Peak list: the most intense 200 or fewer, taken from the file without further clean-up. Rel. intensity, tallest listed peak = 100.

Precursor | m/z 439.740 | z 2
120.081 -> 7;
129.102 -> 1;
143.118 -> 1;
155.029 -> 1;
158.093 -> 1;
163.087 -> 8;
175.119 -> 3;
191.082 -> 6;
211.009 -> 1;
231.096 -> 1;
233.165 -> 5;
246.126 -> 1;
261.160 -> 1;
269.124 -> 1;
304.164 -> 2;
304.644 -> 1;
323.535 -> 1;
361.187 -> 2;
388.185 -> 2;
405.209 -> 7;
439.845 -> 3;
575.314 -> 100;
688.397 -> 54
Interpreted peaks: 120.081 (imm. F), 158.093 (y1-NH3+), 163.087 (a1+), 175.119 (y1+), 191.082 (b1+), 231.096 (internal TE), 304.164 (b2+), 361.187 (b3+), 388.185 (y3-NH3+), 405.209 (y3+), 575.314 (b5+), 688.397 (y6+)
Match: [Carbamyl]-FLGLTER (strong)
Mods: carbamylation on the N-terminus
Calculated mass: 877.4658 Da
Intensity explained: 94%
Bond coverage: 6 of 6
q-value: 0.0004
Protein: Epoxide hydrolase 1 (EPHX1, P07099)
Neutral mass: 877.465 Da
Order not fixed by the main ion series: none

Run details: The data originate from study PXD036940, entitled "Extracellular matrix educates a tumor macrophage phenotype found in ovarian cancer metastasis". The sample derives from Homo sapiens. Experimental condition: clinical group: ovarian cancer metastasis; extract: ECM enrichment, urea solubilization, trypsin digest. The peptides result from digestion with trypsin. Spectra were acquired on Q Exactive.